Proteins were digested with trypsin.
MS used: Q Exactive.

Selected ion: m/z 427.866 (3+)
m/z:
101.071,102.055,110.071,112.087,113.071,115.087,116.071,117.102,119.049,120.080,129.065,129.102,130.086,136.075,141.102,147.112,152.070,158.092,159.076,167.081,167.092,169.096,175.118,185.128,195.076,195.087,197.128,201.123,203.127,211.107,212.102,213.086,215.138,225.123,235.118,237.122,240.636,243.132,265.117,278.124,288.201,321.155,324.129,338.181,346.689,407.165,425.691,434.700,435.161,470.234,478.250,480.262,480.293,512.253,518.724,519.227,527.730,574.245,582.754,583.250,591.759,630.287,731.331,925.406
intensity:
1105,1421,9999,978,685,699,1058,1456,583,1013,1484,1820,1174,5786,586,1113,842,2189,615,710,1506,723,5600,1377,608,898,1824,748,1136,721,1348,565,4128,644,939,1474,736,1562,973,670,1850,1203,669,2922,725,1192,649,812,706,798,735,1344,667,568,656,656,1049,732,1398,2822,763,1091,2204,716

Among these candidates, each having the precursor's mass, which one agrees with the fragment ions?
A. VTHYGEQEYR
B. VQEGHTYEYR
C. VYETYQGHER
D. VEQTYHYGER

(B)
Series b and y, matched ions: 4 for A, 8 for B, 2 for C and 3 for D.

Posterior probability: 0.99
Ion assignments: {"110.071": "immonium H", "136.075": "immonium Y", "175.118": "y1", "338.181": "y2", "583.250": "y9-17^2+", "731.331": "y5", "158.092": "y1-17", "167.092": "internal GH-28", "237.122": "internal TY-28", "102.055": "immonium E", "582.754": "y9-18^2+", "321.155": "y2-17", "101.071": "immonium Q", "630.287": "y4", "527.730": "y8^2+", "112.087": "immonium R-17", "265.117": "internal TY", "195.087": "internal GH", "434.700": "y6^2+", "591.759": "y9^2+", "211.107": "b2-17", "925.406": "y7", "324.129": "internal EGH", "518.724": "y8-18^2+", "519.227": "y8-18^2+ iso1", "425.691": "y6-18^2+"}